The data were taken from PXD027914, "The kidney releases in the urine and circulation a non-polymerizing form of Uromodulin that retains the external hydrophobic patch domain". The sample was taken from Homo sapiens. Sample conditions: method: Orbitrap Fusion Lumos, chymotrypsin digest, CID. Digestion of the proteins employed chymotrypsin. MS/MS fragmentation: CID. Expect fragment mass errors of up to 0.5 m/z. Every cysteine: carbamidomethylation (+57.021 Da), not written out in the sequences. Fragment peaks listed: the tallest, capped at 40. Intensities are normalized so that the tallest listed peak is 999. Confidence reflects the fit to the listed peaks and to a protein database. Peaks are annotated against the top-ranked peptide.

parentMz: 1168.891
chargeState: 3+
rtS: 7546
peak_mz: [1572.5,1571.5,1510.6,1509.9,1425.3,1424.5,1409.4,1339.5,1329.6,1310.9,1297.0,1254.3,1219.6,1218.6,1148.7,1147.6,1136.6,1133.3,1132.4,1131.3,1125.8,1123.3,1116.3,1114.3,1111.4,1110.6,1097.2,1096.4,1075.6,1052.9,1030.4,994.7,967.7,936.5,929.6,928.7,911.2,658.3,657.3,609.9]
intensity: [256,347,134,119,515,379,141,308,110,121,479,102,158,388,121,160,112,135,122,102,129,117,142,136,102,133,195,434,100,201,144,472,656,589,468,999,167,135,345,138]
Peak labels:
609.9: b12 2+
911.2: b18 2+
967.7: b19 2+
1030.4: y8
1123.3: b22 2+
1131.3: y9
1147.6: b11
1148.7: b11 isotope
1218.6: b12
1219.6: b12 isotope
1509.9: b15
1571.5: y13
1572.5: y13 isotope
Proposed peptide: KKCSGTEASVVAPPPVVLLPDVETPSEEDCM[+15.9949]F
P(correct): 90%
Mods: oxidation on M31
Monoisotopic mass: 3503.6510 Da
Share of listed intensity explained: 28%
Cleavages seen: 8 of 31
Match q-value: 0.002
Taxon: Homo sapiens
Neutral mass: 3503.651 Da